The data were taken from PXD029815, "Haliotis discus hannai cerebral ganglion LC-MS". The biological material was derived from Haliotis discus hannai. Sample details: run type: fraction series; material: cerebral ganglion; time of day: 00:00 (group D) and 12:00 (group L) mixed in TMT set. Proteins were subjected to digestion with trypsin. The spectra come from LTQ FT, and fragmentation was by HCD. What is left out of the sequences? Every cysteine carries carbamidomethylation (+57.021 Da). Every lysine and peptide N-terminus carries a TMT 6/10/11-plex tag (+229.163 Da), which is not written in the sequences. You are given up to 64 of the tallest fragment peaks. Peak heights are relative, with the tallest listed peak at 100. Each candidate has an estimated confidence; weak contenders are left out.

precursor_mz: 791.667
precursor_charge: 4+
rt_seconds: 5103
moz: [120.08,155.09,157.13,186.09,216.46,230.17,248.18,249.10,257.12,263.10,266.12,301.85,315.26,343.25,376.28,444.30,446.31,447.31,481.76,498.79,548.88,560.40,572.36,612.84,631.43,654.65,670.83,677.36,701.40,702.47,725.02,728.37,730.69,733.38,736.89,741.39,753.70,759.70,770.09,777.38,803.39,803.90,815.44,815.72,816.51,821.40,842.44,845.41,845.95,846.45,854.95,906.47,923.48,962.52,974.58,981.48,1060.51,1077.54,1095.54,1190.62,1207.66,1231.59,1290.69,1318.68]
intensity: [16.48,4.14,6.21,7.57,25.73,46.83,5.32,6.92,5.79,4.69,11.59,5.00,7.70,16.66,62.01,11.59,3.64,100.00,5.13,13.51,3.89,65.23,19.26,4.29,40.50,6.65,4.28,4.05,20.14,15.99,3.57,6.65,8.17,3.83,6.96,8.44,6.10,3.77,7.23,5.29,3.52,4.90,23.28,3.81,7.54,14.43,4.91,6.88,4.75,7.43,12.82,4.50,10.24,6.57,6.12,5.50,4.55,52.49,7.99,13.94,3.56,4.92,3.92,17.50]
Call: LTQENFDLQHQVQELDSANAALAK + a sodium ion in place of a proton (+21.982 Da) (site open), probability 90%
Observed mass: 3162.639 Da
Annotated peaks:
376.28: y(1)
447.31: y(2)
560.40: y(3)
631.43: y(4)
702.47: y(5)
816.51: y(6)
974.58: y(8)
612.84: y(10)^2+
677.36: y(11)^2+
741.39: y(12)^2+
854.95: y(14)^2+
923.48: y(15)^2+
343.25: b(1)
444.30: b(2)
572.36: b(3)
701.40: b(4)
815.44: b(5)
962.52: b(6)
1077.54: b(7)
1190.62: b(8)
1318.68: b(9)
728.37: b(10)^2+
1095.54: b(16)^2+
1231.59: b(19)^2+
1207.66: y(10)-NH3
845.95: y(14)-H2O^2+
846.45: y(14)-NH3^2+
1060.51: b(7)-NH3
315.26: a(1)
1290.69: a(9)
186.09: int AN
257.12: int ANA
263.10: int FD
266.12: int QH
120.08: F immonium
230.17: cleaved tag